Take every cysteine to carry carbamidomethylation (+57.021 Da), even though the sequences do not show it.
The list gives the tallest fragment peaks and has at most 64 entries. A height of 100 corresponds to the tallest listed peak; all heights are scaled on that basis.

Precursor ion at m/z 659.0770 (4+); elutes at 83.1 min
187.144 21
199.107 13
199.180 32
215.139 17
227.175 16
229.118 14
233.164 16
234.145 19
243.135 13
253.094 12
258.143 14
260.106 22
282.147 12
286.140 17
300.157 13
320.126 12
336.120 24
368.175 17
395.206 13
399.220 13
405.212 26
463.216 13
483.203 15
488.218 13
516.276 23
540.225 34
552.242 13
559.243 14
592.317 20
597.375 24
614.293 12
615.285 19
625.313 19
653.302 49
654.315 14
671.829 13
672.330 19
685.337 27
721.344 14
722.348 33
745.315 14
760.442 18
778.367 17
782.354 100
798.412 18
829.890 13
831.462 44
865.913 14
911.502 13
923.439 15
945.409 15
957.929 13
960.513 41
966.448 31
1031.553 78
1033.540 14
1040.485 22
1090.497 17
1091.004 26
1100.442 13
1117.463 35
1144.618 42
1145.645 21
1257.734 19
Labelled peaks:
mz,ion
199.18,int. LI-CO
215.14,int. IE-CO
227.18,int. LI
234.15,y2
243.14,int. IE
253.09,int. HN(+0.98)
260.11,int. MQ
282.15,int. GIE-H2O
286.14,int. N(+0.98)GI
300.16,int. GIE
336.12,int. YGD
368.18,b3
463.22,int. GIEY
483.20,b4
488.22,int. DMQL
516.28,y9^2
540.23,b5
559.24,b10^2
597.38,y5
625.31,a6
653.30,b6
745.32,b13^2
760.44,y6
782.35,b7
831.46,y7
945.41,b8
960.51,y8
1031.55,y9
1100.44,b10-NH3
1117.46,b10
1144.62,y10
1257.73,y11
Top hit: MVHN(+0.98)GIEYGDMQLIAEAYHLLSK
Confidence: 98%
PTMs: deamidation on N4 | Molecular formula: C117H181N29O36S2 | Mass error: +4.7 ppm

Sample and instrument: The peptides result from digestion with trypsin. Fragmentation technique: HCD.